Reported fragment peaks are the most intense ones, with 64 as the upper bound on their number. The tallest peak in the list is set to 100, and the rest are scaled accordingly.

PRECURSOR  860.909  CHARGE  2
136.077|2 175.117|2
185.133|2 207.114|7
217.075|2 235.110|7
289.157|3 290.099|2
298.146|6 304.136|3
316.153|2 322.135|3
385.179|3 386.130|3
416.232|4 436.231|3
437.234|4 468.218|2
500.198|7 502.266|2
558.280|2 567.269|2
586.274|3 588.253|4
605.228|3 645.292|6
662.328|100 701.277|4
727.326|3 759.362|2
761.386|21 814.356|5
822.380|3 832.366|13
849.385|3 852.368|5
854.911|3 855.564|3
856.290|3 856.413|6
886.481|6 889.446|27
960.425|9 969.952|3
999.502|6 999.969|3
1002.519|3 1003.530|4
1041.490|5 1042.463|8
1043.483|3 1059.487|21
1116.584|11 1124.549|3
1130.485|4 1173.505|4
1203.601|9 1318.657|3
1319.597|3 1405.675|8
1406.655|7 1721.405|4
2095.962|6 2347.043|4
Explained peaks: {"y1 +R": 175.117, "y2 +N": 289.157, "y3 +F": 436.231, "y5 +PE": 662.328, "y6 +V": 761.386, "y7 +Q": 889.446, "y8 +I": 1002.519, "y9 +N": 1116.584, "y10 +S": 1203.601, "y11 +D": 1318.657, "y12 +S": 1405.675, "b3 +DTV": 316.153, "b8": 832.366, "b9 +Q": 960.425, "b10 +V": 1059.487, "y5-NH3": 645.292, "b4-H2O": 385.179, "b5-H2O": 500.198, "b7-H2O": 701.277, "b8-H2O": 814.356, "b10-H2O": 1041.490, "b10-NH3": 1042.463, "internal SDS": 290.099}
Call: DTVSDSNIQVPEFNR
Probability correct: 99%
Modifications: none
Calculated monoisotopic mass: 1719.8064 Da
Share of listed intensity explained: 64%
Backbone bonds with an ion: 11 of 14
Order not shown by the fragments: D1-V3, P11-E12

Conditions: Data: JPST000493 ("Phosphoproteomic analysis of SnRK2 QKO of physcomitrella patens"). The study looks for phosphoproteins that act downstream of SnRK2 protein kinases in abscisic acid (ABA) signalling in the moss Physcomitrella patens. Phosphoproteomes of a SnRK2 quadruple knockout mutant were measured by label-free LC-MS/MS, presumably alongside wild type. Recorded for this sample: organism: Physcomitrella patens. Enzymatic digestion was performed using trypsin. MS/MS acquired on TripleTOF 5600.